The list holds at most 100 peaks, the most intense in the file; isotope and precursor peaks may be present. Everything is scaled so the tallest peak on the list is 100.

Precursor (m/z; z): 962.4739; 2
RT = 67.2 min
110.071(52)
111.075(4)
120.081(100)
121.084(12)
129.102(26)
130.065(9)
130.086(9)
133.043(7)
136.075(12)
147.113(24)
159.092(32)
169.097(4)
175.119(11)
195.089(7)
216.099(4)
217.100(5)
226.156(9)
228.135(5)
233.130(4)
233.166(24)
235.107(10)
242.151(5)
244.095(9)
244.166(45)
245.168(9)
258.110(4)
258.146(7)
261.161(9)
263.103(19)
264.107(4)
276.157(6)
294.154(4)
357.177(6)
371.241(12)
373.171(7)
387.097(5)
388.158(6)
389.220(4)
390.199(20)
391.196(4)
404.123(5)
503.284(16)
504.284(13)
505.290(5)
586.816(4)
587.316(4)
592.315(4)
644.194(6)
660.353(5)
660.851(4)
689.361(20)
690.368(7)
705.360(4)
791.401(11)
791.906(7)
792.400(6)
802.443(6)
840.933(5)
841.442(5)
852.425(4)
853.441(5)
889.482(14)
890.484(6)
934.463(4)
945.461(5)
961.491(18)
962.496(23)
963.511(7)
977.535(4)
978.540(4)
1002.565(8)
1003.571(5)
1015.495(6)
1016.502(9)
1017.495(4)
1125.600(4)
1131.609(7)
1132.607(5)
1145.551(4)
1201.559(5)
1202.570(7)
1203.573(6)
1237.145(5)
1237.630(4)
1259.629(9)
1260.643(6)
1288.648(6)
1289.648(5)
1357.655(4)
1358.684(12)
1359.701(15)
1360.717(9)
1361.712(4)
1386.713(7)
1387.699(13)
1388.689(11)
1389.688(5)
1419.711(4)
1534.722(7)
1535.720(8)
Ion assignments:
y1	147.11
y2	276.16
y3	390.20
y4	503.28
y5	689.36
y6	802.44
y7	889.48
y8	1002.57
y9	1131.61
y11	1419.71
y12	1534.72
b2	261.16
b3	389.22
y1-18	129.10
y1-17	130.09
y2-18	258.15
y3-17	373.17
a2	233.17
internal LQD	357.18
internal QDC(cam)	404.12
immonium F	120.08
immonium C(cam)	133.04
immonium W	159.09
immonium F M+1	121.08
y4 M+1	504.28
y4 M+2	505.29
y5 M+1	690.37
y7 M+1	890.48
y8 M+1	1003.57
y9 M+1	1132.61
y12 M+1	1535.72
Possible peptides:
1) FLQDC(cam)QELSLWINEK at M+1	90%
Explained intensity: 43%; Precursor neutral mass: 1922.933 Da (M+1 peak); Order not fixed by the main ion series: F1-L2, C5-Q6

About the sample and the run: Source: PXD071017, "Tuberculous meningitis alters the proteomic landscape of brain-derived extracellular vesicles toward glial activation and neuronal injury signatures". Organism: Oryctolagus cuniculus. Sample details: material: brain-derived extracellular vesicles. Proteolysis: trypsin. Instrument of acquisition: Orbitrap Exploris 240.